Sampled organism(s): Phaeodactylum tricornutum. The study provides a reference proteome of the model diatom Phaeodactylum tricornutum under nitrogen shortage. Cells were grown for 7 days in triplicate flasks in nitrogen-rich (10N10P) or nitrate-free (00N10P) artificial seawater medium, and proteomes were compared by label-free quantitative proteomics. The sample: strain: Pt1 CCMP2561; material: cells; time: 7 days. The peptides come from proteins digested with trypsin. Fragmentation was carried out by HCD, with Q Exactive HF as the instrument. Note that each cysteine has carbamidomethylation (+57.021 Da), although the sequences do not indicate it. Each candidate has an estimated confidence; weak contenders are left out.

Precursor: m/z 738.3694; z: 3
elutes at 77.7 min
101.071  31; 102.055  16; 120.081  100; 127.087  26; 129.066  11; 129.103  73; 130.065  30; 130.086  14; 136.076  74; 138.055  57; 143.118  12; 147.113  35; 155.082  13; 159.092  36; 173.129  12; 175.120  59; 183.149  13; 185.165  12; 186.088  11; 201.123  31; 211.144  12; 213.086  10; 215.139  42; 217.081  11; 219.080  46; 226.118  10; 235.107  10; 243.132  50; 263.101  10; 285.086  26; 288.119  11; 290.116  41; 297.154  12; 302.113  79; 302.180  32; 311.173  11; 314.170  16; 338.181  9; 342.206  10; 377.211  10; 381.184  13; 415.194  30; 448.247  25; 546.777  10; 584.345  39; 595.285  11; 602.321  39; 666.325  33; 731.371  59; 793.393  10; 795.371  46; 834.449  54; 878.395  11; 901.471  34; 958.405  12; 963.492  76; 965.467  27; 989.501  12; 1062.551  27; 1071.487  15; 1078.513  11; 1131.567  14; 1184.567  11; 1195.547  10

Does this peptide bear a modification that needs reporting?
Yes, it bears oxidation on M16.

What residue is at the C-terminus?
Arginine (R)

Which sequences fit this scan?
LEAYQLNSVTEGIEAM[Oxidation]ATTR - fairly confident, 90%

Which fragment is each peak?
y1 = 175.120, y3 = 377.211, y4 = 448.247, y5 = 595.285, y6 = 666.325, y7 = 795.371, y9 = 965.467, y11 = 1195.547, b2 = 243.132, b3 = 314.170, y6-CH4SO = 602.321, y9-CH4SO = 901.471, a2 = 215.139, int. TEG = 288.119, int. AM[Oxidation]A = 290.116, immonium Q = 101.071, immonium E = 102.055, immonium Y = 136.076

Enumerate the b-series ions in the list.
b2 and b3.

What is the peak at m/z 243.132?
That's b2 at m/z 243.132, in other words the first 2 residues (LE), charge 1+.

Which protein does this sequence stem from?
2-isopropylmalate synthase (PTTT1_LOCUS46617, A0A8J9SG73), residues 555 to 574.